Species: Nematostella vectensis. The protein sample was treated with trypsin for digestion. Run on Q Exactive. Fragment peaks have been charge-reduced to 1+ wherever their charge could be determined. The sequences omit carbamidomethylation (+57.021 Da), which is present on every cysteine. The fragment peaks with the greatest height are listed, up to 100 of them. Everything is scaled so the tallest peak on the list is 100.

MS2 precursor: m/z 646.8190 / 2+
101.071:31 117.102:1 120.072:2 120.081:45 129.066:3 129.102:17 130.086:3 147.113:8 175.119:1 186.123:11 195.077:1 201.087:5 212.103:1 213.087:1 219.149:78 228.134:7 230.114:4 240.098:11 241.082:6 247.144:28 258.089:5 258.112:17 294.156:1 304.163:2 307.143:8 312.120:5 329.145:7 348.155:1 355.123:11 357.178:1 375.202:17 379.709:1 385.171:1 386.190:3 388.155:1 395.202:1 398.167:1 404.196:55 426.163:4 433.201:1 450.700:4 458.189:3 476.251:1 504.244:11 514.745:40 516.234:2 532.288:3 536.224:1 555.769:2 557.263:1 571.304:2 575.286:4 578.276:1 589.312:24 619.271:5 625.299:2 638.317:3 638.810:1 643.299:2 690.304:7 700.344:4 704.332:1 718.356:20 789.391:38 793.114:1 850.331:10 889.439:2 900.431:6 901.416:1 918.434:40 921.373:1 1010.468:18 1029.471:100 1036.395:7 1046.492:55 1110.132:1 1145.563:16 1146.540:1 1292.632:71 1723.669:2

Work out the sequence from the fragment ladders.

The precursor appears at m/z 646.8190 with charge 2+; its neutral mass is 1291.623 Da.

y ions, from the C-terminus, starting at water plus a proton (19.018):
y1 147.113: +128.095 = K
y2 307.143: +160.030 = C(+57.02)
y3 404.196: +97.053 = P
y4 532.288: +128.092 = K
y5 589.312: +57.024 = G
y6 718.356: +129.044 = E
y7 789.391: +71.035 = A
y8 918.434: +129.043 = E
y9 1046.492: +128.058 = Q
y10 1145.563: +99.071 = V
From the last y ion to the whole peptide (MH+): 147.07 = F

The b series goes from the N-terminus, and its starting value is a proton (1.007):
b2 247.144: +246.137 = perhaps F + V (order unknown)
b3 375.202: +128.058 = Q
b4 504.244: +129.042 = E
b5 575.286: +71.042 = A
b? 889.439: +314.153 = perhaps Q + W (order unknown)
Mass difference, last b ion to MH+ minus H2O: 385.18 = unidentified residues

The matched peptide reads FVQEAEGKPCK and has a calculated mass of 1291.623 Da.

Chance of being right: 0.99
Fragment annotation:
ion	m/z
y1	147.113
y2	307.143
y3	404.196
y4	532.288
y5	589.312
y6	718.356
y7	789.391
y7(2+)	395.202
y8	918.434
y9	1046.492
y10	1145.563
b2	247.144
b3	375.202
b4	504.244
b5	575.286
b8	889.439
y1-H2O	129.102
y1-NH3	130.086
y6-H2O	700.344
y7-H2O(2+)	386.190
y8-H2O	900.431
y8-NH3	901.416
y9-NH3	1029.471
y9-H2O(2+)	514.745
a2	219.149
a4	476.251
parent	1292.632
int GK	186.123
int EA	201.087
int VQ	228.134
int PC	258.089
int QEA	329.145
int VQE	357.178
int QEAE	458.189
imm(Q)	101.071
imm(F)	120.081